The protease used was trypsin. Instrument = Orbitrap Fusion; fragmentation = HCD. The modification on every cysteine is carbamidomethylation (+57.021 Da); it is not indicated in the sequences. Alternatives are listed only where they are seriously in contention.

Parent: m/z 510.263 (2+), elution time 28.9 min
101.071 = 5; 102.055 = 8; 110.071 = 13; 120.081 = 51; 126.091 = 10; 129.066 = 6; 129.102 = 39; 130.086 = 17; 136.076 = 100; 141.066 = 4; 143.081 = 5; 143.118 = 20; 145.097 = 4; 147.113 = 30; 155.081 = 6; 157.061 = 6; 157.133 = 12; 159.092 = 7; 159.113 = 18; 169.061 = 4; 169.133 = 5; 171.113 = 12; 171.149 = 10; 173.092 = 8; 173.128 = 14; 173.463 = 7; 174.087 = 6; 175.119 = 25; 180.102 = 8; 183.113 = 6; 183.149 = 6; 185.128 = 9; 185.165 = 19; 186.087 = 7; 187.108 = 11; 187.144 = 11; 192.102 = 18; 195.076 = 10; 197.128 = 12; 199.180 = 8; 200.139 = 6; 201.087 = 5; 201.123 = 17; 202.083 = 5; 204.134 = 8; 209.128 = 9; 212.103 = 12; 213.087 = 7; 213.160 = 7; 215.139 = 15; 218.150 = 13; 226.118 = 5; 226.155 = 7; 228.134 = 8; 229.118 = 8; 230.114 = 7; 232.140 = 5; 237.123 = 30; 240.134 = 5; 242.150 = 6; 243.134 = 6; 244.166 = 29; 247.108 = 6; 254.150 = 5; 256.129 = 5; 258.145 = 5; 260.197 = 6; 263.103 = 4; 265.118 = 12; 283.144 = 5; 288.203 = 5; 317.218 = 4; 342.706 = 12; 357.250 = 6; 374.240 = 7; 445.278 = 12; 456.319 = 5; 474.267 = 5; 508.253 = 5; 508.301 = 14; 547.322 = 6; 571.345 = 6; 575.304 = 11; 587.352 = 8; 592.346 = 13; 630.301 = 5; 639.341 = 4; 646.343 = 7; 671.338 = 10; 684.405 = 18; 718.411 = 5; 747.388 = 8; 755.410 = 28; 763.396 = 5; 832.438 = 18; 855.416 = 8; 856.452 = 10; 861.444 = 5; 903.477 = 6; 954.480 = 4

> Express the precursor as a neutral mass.
Neutral mass = 2 × (m/z − 1.00728) = 1018.511 Da.

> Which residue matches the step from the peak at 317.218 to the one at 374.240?
The spacing of 57.022 matches glycine (G), whose residue mass is 57.021.

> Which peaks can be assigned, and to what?
y1: 147.113
y2: 218.150
y3: 317.218
y4: 374.240
y5: 445.278
y7: 755.410
y8: 856.452
b2: 265.118
y1-H2O: 129.102
y1-NH3: 130.086
y2-H2O: 200.139
y2-NH3: 201.123
b2-H2O: 247.108
a2: 237.123
internal AGV: 228.134
Imm-F: 120.081
Imm-Y: 136.076

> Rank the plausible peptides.
YTFYAGVAK, probability 98%

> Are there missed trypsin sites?
There are none.

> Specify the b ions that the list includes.
b2.

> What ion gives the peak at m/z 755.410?
The peak at m/z 755.410 is assigned to y7, which represents the last 7 residues (FYAGVAK), charge 1+.